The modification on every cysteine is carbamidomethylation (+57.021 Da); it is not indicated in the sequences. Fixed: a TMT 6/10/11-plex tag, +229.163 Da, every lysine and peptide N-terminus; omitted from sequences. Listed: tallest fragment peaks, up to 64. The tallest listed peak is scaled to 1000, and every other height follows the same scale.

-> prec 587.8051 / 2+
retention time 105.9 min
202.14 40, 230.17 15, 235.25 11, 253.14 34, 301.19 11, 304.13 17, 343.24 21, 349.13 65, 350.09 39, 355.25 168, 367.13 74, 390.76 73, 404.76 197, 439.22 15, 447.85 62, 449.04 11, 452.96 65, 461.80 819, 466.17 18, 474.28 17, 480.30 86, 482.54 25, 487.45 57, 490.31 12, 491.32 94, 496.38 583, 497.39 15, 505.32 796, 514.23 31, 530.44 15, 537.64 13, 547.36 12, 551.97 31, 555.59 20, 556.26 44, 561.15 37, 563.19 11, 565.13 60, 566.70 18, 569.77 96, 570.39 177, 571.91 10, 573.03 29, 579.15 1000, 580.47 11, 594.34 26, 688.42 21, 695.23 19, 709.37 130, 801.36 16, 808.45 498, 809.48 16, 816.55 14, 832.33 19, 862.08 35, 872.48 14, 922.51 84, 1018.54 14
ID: IHNDVNSF
ID confidence: 0.99
Mods: only the fixed ones
Formula: C49[13C]4H80N13[15N]O16
Monoisotopic mass: 1173.5981 Da
Precursor mass error: -2.1 ppm
Share of listed intensity explained: 77%
Bond coverage: 7 of 7
Source protein: Galectin-2 (Lgals2, Q9Z144)
Organism: Rattus norvegicus
Assignments: y2+ 253.14, b1+ 343.24, y3-H2O+ 349.13, b4++ 355.25, y3+ 367.13, b5++ 404.76, b6++ 461.80, b2+ 480.30, b7-H2O++ 496.38, b7++ 505.32, p-H2O++ 579.15, b3+ 594.34, b4+ 709.37, b5+ 808.45, b5+ isotope 809.48, b6+ 922.51

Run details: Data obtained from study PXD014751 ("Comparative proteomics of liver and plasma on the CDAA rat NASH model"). This sample is of Rattus norvegicus origin. The digest was prepared with trypsin. Run on Orbitrap Fusion Lumos, fragmented with CID. Fragment m/z values are accurate only to about 0.5.